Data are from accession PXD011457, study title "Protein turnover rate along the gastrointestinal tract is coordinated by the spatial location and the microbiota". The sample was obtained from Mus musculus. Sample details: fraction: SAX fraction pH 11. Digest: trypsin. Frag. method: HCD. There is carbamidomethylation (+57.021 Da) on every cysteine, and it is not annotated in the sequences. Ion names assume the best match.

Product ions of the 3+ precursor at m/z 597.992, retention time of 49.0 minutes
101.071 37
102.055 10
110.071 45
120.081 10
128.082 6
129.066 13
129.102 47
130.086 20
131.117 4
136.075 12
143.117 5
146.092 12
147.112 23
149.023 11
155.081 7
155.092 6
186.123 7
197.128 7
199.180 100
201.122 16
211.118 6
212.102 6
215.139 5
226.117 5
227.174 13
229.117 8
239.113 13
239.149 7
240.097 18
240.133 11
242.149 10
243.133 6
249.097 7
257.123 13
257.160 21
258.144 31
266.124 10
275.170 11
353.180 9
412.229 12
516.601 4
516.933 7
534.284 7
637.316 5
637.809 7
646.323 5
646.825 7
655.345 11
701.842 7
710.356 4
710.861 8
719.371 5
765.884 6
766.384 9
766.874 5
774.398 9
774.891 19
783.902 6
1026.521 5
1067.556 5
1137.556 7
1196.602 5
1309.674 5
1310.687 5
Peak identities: {"y1 +K": 147.112, "y2 +Q": 275.170, "y3 +H": 412.229, "y8": 1067.556, "y8 2+": 534.284, "y9 +E": 1196.602, "y10 +L": 1309.674, "y10 2+": 655.345, "y11 2+ +Q": 719.371, "b2 +LI": 227.174, "y1-H2O": 129.102, "y1-NH3": 130.086, "y2-H2O": 257.160, "y2-NH3": 258.144, "y10-NH3 2+": 646.825, "y11-NH3 2+": 710.861, "y12-H2O 2+": 774.398, "y12-NH3 2+": 774.891, "a2": 199.180, "internal LE-CO": 215.139, "internal IQ": 242.149, "internal LE": 243.133, "internal QQ": 257.123, "internal QH": 266.124, "immonium Q": 101.071, "immonium E": 102.055, "immonium H": 110.071, "y10 13C": 1310.687}
Proposed peptides:
- LIQQLEEERIQHQK [90%]
Modified residues: none
Formula: C77H130N24O25
Monoisotopic mass: 1790.9639 Da
Matched intensity: 64%
Cleavages seen: 8 of 13
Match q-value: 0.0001
Protein: Shootin-1 (Shtn1, Q8K2Q9)